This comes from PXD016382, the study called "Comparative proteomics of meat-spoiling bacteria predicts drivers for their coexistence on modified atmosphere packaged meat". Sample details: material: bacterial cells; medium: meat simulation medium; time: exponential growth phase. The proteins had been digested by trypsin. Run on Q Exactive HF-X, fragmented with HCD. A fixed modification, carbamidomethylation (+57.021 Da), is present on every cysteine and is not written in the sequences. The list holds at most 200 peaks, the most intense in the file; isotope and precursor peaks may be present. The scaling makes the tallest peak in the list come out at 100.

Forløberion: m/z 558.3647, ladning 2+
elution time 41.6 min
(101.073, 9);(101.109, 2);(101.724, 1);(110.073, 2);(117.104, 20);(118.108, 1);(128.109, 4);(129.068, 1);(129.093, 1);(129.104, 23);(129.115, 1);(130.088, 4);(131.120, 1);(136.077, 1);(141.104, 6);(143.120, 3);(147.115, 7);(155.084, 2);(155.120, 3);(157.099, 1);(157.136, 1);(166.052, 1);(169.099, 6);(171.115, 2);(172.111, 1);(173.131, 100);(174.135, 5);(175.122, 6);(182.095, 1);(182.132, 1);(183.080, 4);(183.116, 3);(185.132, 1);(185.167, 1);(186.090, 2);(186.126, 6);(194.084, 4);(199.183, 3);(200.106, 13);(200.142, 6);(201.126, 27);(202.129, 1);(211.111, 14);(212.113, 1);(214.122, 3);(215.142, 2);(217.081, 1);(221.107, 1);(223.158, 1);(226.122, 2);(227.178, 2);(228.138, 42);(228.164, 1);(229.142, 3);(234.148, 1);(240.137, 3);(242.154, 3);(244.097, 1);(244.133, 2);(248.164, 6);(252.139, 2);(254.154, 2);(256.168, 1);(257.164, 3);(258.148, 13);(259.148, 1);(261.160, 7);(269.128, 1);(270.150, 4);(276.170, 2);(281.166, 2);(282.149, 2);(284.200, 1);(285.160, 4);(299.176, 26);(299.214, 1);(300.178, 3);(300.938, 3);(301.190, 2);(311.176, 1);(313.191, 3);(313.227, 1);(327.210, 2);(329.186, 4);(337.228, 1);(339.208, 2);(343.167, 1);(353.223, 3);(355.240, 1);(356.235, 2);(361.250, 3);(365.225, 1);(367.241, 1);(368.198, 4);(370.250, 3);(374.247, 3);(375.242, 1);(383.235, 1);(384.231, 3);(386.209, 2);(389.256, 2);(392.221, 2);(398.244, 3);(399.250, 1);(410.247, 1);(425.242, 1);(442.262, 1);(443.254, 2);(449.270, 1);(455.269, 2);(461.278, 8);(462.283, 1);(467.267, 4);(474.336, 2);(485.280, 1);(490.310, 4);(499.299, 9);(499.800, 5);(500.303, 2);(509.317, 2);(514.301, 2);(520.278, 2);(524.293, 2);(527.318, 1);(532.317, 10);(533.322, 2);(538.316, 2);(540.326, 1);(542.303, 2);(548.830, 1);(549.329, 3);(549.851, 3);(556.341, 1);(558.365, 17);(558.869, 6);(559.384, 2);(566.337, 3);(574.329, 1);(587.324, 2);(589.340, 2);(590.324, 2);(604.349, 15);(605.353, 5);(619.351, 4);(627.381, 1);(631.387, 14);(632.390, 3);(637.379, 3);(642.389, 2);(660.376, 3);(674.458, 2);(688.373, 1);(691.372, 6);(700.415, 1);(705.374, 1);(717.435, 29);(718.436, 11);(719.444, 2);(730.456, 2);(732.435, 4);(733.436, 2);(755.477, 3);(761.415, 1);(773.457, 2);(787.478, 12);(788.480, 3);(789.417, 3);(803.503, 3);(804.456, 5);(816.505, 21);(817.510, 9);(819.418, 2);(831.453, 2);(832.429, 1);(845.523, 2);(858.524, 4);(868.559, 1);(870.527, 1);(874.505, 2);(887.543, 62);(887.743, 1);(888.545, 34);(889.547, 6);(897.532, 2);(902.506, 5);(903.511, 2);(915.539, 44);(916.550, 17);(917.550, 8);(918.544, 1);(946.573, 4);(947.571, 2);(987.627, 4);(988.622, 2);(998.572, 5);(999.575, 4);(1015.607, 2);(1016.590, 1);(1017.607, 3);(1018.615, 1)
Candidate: KAIESIILTK
Estimated confidence: strong
Could also be: none
Formula: C51H94N12O15
Monoisotopic mass: 1114.6962 Da
Error: +16.7 ppm
Bond coverage: 8 of 9
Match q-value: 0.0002
Protein: Alkaline shock response membrane anchor protein AmaP (BTBSAS_120073, A0A1D2KWJ1)
Position in protein: 97-106
Measured neutral mass: 1114.715 Da
Stretches of unproven order: S5-I6
Ion assignments: 147.115 = y(1), 248.164 = y(2), 361.250 = y(3), 474.336 = y(4), 674.458 = y(6), 803.503 = y(7), 987.627 = y(9), 200.142 = b(2), 313.227 = b(3), 642.389 = b(6), 755.477 = b(7), 868.559 = b(8), 129.104 = y(1)-H2O, 130.088 = y(1)-NH3, 182.132 = b(2)-H2O, 183.116 = b(2)-NH3, 425.242 = b(4)-NH3, 313.191 = b(6)-NH3++, 101.109 = a(1), 549.851 = precursor-NH3++, 558.365 = precursor++, 558.869 = precursor++ 13C, 988.622 = y(9) 13C
Further peaks fit a co-eluting peptide: VQAVINTLTR (2+, m/z 557.84): 175.122 = y(1), 228.138 = b(2), 276.170 = y(2), 299.176 = b(3), 389.256 = y(3), 398.244 = b(4), 490.310 = y(4), 604.349 = y(5), 717.435 = y(6), 816.505 = y(7), 887.543 = y(8), 1015.607 = y(9)